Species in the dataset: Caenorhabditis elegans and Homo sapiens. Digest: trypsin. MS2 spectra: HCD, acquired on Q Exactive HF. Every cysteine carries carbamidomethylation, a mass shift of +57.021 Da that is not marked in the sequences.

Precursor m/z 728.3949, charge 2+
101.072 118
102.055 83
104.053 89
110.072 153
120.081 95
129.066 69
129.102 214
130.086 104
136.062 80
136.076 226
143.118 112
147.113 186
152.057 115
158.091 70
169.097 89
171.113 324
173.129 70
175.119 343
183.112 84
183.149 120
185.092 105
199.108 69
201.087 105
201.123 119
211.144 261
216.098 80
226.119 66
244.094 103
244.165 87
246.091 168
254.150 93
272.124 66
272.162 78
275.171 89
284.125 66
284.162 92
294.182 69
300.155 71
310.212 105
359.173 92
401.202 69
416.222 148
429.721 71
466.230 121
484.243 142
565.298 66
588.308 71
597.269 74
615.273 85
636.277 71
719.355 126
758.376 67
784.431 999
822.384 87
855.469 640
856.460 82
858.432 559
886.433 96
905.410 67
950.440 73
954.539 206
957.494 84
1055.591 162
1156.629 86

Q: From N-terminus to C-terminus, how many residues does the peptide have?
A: Its length is 15 residues.

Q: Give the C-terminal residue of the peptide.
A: Arginine, i.e. R.

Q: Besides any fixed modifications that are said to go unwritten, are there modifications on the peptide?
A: Nope.

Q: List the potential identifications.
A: VAETTVAPVATPSGR
ID confidence: high, 99%

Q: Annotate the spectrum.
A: imm E = 102.055 | a(2) = 143.118 | y(1)-NH3 = 158.091 | b(2) = 171.113 | y(1) = 175.119 | a(3) = 272.162 | b(3) = 300.155 | b(4) = 401.202 | y(4) = 416.222 | b(5)-H2O = 484.243 | y(6) = 588.308 | y(8) = 784.431 | y(9) = 855.469 | y(10) = 954.539 | y(11) = 1055.591 | y(12) = 1156.629